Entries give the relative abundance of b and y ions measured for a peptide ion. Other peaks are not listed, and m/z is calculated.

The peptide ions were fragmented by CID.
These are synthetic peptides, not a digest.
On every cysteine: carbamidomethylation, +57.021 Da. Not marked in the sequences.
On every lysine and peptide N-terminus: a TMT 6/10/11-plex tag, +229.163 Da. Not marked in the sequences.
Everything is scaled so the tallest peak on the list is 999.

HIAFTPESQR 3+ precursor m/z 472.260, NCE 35
175.12 20 y1
240.66 90 b2²⁺
276.18 290 b3²⁺
303.18 10 y2
308.66 809 y5²⁺
349.71 240 b4²⁺
359.18 220 y6²⁺
367.23 190 b1
390.21 100 y3
400.24 490 b5²⁺
432.71 60 y7²⁺
480.31 120 b2
513.28 30 b7²⁺
519.25 100 y4
551.35 350 b3
616.30 999 y5
620.83 20 b9²⁺
698.42 130 b4
717.35 110 y6
799.47 200 b5
864.42 130 y7

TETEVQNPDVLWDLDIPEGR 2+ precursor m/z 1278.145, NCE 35
458.24 180 y4
460.26 90 b2
561.31 100 b3
571.32 999 y5
686.35 70 y6
690.35 470 b4
762.89 20 y13²⁺
789.42 360 b5
799.43 470 y7
914.46 160 y8
917.48 480 b6
1031.52 789 b7
1100.54 240 y9
1128.57 70 b8
1213.62 270 y10
1243.60 390 b9
1312.69 639 y11
1342.67 270 b10
1427.72 80 y12
1455.75 250 b11
1524.77 659 y13
1638.81 240 y14
1641.83 100 b12
1756.86 360 b13
1766.87 80 y15
1865.94 110 y16
1869.94 50 b14
1984.97 450 b15
1994.98 30 y17

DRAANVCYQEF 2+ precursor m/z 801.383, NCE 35
345.20 60 b1
379.21 20 b5²⁺
423.19 10 y3
428.75 20 b6²⁺
501.30 20 b2
508.76 110 b7²⁺
572.34 10 b3
590.29 90 b8²⁺
643.37 30 b4
654.32 430 b9²⁺
718.84 999 b10²⁺
746.28 20 y5
757.42 70 b5
856.48 120 b6
1016.51 50 b7
1179.58 110 b8
1257.57 70 y10
1307.64 70 b9

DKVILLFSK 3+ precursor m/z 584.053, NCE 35
345.20 80 b1
351.73 90 b2²⁺
376.28 100 y1
401.27 220 b3²⁺
457.81 739 b4²⁺
463.31 330 y2
514.35 999 b5²⁺
570.89 939 b6²⁺
610.38 480 y3
644.43 200 b7²⁺
687.94 110 b8²⁺
702.46 10 b2
703.48 170 y8²⁺
723.46 300 y4
801.52 20 b3
836.54 220 y5
914.61 20 b4
949.63 60 y6
1027.69 20 b5
1048.70 10 y7
1140.78 20 b6

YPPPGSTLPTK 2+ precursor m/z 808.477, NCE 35
376.28 849 y1
477.32 20 y2
490.29 689 b2
563.84 40 y9²⁺
587.34 100 b3
687.46 889 y4
741.41 20 b5
788.51 30 y5
828.45 10 b6
929.49 999 b7
1029.61 180 y8
1126.67 839 y9
1139.63 80 b9
1223.72 30 y10
1240.68 509 b10

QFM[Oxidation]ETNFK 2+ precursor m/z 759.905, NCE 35
358.23 819 b1
376.28 430 y1
505.30 440 b2
523.34 340 y2
637.39 340 y3
652.33 130 b3
738.43 999 y4
781.38 340 b4
867.48 380 y5
882.42 130 b5
996.47 250 b6
1014.51 260 y6
1143.53 270 b7
1161.58 569 y7

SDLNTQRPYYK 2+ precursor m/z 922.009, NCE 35
317.20 20 b1
376.28 70 y1
432.23 160 b2
478.28 20 y5²⁺
522.79 20 b7²⁺
539.34 40 y2
545.31 50 b3
592.83 20 y7²⁺
649.86 30 y8²⁺
652.84 20 b9²⁺
659.36 70 b4
702.40 30 y3
706.40 999 y9²⁺
734.38 50 b10²⁺
760.40 20 b5
763.91 30 y10²⁺
799.46 300 y4
888.46 100 b6
955.56 70 y5
1044.56 160 b7
1083.61 30 y6
1184.66 60 y7
1298.71 60 y8
1304.68 40 b9
1411.79 230 y9
1467.74 80 b10
1526.82 10 y10

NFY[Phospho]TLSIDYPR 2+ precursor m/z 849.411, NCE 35
272.17 70 y2
344.21 90 b1
435.24 959 y3
491.28 50 b2
550.26 120 y4
663.35 90 y5
677.81 40 y10²⁺
734.31 80 b3
750.38 130 y6
835.36 50 b4
863.46 50 y7
948.44 140 b5
964.51 70 y8
1035.47 20 b6
1148.56 40 b7
1207.54 60 y9
1263.59 999 b8
1354.61 100 y10
1426.65 130 b9
1523.70 30 b10

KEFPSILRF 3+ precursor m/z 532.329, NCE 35
294.22 143 b1²⁺
358.74 999 b2²⁺
366.72 143 y6²⁺
432.27 761 b3²⁺
435.27 95 y3
480.80 95 b4²⁺
504.78 95 y8²⁺
524.32 380 b5²⁺
580.86 571 b6²⁺
635.39 48 y5
637.40 428 b7²⁺
716.47 48 b2
732.44 476 y6
879.51 143 y7

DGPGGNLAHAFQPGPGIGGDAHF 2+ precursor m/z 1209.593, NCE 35
345.20 30 b1
374.18 20 y3
402.22 10 b2
546.23 20 y5
556.29 20 b4
603.25 100 y6
613.31 20 b5
633.83 20 b11²⁺
697.85 10 b12²⁺
716.34 20 y7
727.36 90 b6
773.36 20 y8
840.44 120 b7
851.93 20 b16²⁺
870.41 170 y9
908.47 50 b17²⁺
911.48 230 b8
927.43 90 y10
936.98 20 b18²⁺
960.46 10 y20²⁺
965.49 20 b19²⁺
1023.01 360 b20²⁺
1024.48 999 y11
1037.50 220 y22²⁺
1048.54 270 b9
1058.52 100 b21²⁺
1119.57 210 b10
1127.05 120 b22²⁺
1266.64 270 b11
1299.61 100 y13
1370.65 150 y14
1394.70 949 b12
1491.75 30 b13
1507.71 130 y15
1548.78 100 b14
1578.74 50 y16
1691.83 20 y17
1702.85 20 b16
1815.93 90 b17
1862.89 10 y19
1872.96 20 b18